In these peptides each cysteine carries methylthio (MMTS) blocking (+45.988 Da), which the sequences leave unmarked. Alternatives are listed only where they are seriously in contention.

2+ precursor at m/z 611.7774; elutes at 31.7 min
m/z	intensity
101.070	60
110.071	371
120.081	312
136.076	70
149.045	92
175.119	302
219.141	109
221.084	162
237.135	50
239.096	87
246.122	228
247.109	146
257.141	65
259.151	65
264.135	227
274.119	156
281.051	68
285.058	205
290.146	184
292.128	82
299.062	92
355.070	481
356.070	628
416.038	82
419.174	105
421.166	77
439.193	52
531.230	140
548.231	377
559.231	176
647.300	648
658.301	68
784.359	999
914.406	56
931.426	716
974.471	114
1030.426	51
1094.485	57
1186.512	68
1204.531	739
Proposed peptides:
1. QYFHVEEDR | 0.99
PTMs: none; Molecular formula: C54H75N15O18; Calculated monoisotopic mass: 1221.5415 Da; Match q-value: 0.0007; Neutral mass: 1221.540 Da
Peak annotations:
a1	101.070
imm. H	110.071
imm. F	120.081
imm. Y	136.076
y1	175.119
HV internal	237.135
a2	264.135
b2-H2O	274.119
y2	290.146
b2	292.128
b3	439.193
y4	548.231
b4-NH3	559.231
y5	647.300
b5-NH3	658.301
y6	784.359
y7-NH3	914.406
y7	931.426
b8-H2O	1030.426
y8	1094.485

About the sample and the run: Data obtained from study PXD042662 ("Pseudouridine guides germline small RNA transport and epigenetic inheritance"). Source species: Arabidopsis thaliana. Conditions of this sample: extract: anti-GFP immunoprecipitation. The peptides come from proteins digested with trypsin. These spectra were measured on Orbitrap Exploris 480.